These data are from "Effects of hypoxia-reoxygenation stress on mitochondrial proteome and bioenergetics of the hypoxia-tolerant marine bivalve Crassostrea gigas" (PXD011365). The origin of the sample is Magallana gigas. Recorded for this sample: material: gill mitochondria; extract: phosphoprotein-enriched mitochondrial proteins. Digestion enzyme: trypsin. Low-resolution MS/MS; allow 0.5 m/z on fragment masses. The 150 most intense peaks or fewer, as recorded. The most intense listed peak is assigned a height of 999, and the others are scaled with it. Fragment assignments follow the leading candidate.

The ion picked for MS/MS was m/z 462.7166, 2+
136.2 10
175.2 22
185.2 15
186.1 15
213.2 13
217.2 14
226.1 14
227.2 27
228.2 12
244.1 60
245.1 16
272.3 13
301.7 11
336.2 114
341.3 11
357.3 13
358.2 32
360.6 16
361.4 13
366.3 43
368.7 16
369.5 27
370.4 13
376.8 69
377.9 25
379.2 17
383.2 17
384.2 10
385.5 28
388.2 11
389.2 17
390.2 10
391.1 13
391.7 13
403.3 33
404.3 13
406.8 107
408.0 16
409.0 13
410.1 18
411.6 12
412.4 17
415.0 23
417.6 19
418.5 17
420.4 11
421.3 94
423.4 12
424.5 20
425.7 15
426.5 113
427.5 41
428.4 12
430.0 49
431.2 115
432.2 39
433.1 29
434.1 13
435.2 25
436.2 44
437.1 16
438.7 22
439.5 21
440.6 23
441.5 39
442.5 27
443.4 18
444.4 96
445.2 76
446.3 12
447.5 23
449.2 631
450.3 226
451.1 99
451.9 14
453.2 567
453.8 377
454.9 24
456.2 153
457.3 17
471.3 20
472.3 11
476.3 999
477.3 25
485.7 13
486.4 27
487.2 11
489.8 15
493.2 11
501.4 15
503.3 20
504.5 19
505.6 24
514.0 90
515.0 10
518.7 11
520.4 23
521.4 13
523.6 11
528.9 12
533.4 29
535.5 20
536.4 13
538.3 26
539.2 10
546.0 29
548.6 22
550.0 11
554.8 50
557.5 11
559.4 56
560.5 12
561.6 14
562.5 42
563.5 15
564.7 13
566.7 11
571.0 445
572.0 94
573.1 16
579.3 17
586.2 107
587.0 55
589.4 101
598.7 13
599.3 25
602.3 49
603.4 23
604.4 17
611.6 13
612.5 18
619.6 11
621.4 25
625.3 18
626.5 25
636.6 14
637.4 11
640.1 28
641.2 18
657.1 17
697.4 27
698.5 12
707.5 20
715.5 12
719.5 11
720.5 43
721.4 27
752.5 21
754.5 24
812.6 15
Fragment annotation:
175.2	y1 +R
476.3	y4 +PGM[+15.9949]
589.4	y5 +I
752.5	y6 +Y
336.2	b3 +GDY
449.2	b4 +I
431.2	b4-18
421.3	a4
453.8	precursor-18^2+
432.2	b4-18 M+1
450.3	b4 M+1
477.3	y4 M+1
Best hit: GDYIPGM[+15.9949]R
How sure: high
Alternative assignments: -
Modified residues: oxidation on M7 | Calculated monoisotopic mass: 923.4171 Da | Precursor error: +1.7 ppm | Matched intensity: 38% | Bonds covered: 4 of 7 | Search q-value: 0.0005 | Residues whose order the peaks leave open: G1-D2, P5-M7